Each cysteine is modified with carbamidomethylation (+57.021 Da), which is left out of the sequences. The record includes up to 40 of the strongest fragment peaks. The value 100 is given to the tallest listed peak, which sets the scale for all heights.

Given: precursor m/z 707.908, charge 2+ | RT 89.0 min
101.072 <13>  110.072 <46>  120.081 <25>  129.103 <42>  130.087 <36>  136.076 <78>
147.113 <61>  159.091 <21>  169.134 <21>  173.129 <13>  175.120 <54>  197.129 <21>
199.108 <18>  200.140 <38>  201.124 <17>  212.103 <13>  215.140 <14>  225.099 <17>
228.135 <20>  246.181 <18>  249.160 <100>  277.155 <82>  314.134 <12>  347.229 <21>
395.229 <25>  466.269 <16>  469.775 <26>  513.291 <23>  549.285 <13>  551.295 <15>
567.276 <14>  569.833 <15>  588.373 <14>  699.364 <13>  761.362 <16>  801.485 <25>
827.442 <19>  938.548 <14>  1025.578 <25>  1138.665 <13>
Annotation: 147.11 is y1, 246.18 is y2, 347.23 is y3, 588.37 is y5, 801.49 is y7, 938.55 is y8, 469.78 is y8++, 1025.58 is y9, 513.29 is y9++, 1138.67 is y10, 569.83 is y10++, 277.16 is b2, 827.44 is b7, 129.10 is y1-H2O, 130.09 is y1-NH3, 249.16 is a2, 173.13 is int. LS-CO, 201.12 is int. LS, 225.10 is int. SH, 101.07 is imm. Q, 110.07 is imm. H, 136.08 is imm. Y
Candidate sequences:
1. LYLSHNVLQTVK: almost certain
Formula: C65H107N17O18
Calculated mass: 1413.7980 Da
Bonds covered: 8 of 11
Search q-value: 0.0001
Protein match: LRRCT domain-containing protein (lron-7, A0A4V0IJI7)
Neutral mass: 1413.801 Da

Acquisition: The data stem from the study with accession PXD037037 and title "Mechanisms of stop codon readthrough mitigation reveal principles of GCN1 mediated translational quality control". Species in the dataset: Caenorhabditis elegans and Homo sapiens. Protease: trypsin. These are HCD spectra acquired on Q Exactive HF.